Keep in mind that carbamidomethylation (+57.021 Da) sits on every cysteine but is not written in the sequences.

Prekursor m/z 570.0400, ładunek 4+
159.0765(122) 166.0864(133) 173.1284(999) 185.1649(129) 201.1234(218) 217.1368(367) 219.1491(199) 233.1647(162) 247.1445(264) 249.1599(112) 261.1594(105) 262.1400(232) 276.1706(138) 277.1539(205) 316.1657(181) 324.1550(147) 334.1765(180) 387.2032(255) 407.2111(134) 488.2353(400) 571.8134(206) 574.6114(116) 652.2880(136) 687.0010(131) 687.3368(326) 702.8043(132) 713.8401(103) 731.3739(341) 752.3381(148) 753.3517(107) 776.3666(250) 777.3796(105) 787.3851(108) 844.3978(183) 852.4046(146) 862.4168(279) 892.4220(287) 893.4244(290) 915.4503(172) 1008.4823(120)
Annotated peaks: 262.1400 = y2 +DK, 488.2353 = y4 +PE, 844.3978 = y7 +NLE, 915.4503 = y8 +A, 776.3666 = y14^2, 574.6114 = y16^3 +GI, 201.1234 = b2 +SL, 1008.4823 = b19^2, 852.4046 = y16-18^2, 173.1284 = a2
Peptide: SLQNLGIHAGAYHANLEPEDK
Estimated probability: 90%
PTMs: none; Formula: C99H153N29O33; Calculated monoisotopic mass: 2276.1186 Da; Error: +5.4 ppm; Bond coverage: 7 of 20; Observed mass: 2276.131 Da; Order not fixed by the main ion series: S1-L2, Q3-L5, G6-I7, H8-H13, N15-E17, P18-E19, D20-K21

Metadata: Sample source (organism): Homo sapiens. Sample conditions: material: peripheral blood mononuclear cell nuclear extract; treatment: none (nuclear proteome); extract: nuclear extract, FASP digest; method: label-free, SAX fractionation; fraction: SAX pH 6. The fragments were produced by HCD.